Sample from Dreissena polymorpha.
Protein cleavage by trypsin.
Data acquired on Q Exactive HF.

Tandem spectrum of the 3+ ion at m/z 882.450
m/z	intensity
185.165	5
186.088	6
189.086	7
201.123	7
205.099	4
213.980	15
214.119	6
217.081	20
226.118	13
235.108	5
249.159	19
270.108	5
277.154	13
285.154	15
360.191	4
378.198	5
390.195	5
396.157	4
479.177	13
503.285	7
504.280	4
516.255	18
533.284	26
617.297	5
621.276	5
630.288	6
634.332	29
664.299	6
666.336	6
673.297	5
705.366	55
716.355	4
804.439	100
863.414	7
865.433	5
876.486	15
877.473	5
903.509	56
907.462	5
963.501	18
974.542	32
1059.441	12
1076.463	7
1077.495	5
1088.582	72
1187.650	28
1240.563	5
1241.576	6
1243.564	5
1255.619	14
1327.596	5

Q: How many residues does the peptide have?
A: Its length is 24 residues.

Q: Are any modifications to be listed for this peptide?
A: No, there is none to report.

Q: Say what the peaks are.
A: 186.088 [internal-NA], 189.086 [a2], 201.123 [internal-SI], 214.119 [internal-VN], 217.081 [b2], 285.154 [internal-VNA], 479.177 [b4], 516.255 [y4-NH3], 533.284 [y4], 617.297 [y5-NH3], 621.276 [b11-NH3++], 634.332 [y5], 664.299 [b12-H2O++], 673.297 [b12++], 705.366 [y6], 804.439 [y7], 863.414 [b16-NH3++], 903.509 [y8], 974.542 [y9], 1059.441 [b9], 1088.582 [y10], 1187.650 [y11], 1240.563 [b11-H2O], 1241.576 [b11-H2O M+1], 1327.596 [b12-H2O]

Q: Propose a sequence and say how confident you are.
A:
1. TDFDLTHNDKASIVNAVVATPFNR - 0.99

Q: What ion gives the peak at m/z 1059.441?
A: Peak m/z 1059.441 -> b9: the first 9 residues (TDFDLTHND), charge 1+.

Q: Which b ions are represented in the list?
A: b2, b4, b9 and b12.